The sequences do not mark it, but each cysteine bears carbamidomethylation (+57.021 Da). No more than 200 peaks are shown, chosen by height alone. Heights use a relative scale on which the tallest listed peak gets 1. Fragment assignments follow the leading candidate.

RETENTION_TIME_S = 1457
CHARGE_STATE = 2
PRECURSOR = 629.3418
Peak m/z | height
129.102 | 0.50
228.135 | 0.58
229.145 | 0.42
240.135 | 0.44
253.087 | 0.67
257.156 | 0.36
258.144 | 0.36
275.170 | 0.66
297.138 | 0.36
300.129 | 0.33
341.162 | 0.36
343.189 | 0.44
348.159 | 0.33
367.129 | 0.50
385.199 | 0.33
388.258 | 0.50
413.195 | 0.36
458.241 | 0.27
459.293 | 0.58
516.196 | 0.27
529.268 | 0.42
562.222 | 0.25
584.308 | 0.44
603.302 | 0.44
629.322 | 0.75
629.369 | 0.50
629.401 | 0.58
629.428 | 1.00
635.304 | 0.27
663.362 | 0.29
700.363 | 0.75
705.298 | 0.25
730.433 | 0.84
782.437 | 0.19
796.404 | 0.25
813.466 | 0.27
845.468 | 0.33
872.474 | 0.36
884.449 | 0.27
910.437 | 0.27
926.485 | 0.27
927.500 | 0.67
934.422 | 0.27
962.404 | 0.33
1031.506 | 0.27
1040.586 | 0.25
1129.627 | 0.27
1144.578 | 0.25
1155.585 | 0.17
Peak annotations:
ion	m/z
y2 +QK	275.170
y3 +I	388.258
y4 +A	459.293
y7 +TGI	730.433
y8 +D	845.468
y11 +NNA	1144.578
b2 +IN	228.135
y1-H2O	129.102
y2-NH3	258.144
internal NNA	300.129
Rank 1: INNADTGIAIQK (0.99)
Modifications: none; Error: -2.7 ppm; Matched intensity: 25%; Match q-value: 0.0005; Protein match: Mirror-image polydactyly gene 1 protein homolog (Mipol1, Q9D9F8); Location: 186-197

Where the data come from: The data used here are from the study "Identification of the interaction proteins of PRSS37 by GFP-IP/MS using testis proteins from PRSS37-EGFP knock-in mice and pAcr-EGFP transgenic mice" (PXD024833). Species sampled: Mus musculus. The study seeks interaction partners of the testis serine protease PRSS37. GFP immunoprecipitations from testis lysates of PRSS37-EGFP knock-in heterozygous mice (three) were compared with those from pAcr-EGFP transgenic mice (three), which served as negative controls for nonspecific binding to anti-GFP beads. The sample: material: testis; genotype: PRSS37-EGFP knock-in heterozygous; extract: anti-GFP immunoprecipitation. The peptides result from digestion with trypsin. Instrument: TripleTOF 5600.